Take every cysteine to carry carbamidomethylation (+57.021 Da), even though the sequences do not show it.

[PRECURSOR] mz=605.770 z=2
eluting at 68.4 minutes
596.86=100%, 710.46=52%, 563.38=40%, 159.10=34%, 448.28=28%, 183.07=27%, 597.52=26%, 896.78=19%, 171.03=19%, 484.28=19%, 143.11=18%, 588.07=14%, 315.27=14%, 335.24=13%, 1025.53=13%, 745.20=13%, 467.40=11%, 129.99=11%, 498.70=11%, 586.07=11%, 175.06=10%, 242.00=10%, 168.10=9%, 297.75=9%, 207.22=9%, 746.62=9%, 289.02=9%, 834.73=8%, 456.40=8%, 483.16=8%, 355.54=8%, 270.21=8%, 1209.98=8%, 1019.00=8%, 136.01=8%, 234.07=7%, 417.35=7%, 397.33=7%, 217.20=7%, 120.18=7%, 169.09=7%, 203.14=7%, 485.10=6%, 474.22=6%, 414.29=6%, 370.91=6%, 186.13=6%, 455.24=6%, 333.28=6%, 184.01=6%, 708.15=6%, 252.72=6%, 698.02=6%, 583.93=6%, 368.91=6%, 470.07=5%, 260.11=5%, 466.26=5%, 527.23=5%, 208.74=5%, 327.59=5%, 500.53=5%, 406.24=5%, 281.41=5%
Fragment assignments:
m/z 596.86: precursor-H2O++
m/z 710.46: y5+
m/z 563.38: y4+
m/z 159.10: W immonium
m/z 448.28: y3+
m/z 484.28: b4-NH3+
m/z 315.27: b3+
m/z 335.24: y2+
m/z 1025.53: y7+
m/z 168.10: b2-H2O+
m/z 120.18: F immonium
m/z 485.10: b4-NH3+ M+1
m/z 186.13: b2+
Peptide: QGEWFDLCR
Estimated probability: 99%
Elemental formula: C53H75N15O16S
Theoretical neutral mass: 1209.5237 Da
Share of listed intensity explained: 43%
Source protein: Threonine--tRNA ligase (thrS, A0A2N9AS65)
Residues: 174-182
Observed mass: 1209.525 Da
Order not shown by the fragments: Q1-G2, C8-R9

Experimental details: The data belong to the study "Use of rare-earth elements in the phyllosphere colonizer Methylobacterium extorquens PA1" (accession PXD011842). Biological source: Methylorubrum extorquens PA1. Recorded for this sample: strain: PA1; material: bacterial cells. For digestion, trypsin was used. MS instrument: Orbitrap Fusion | fragmentation: HCD. Fragment masses are of low resolution, good to about 0.5 m/z.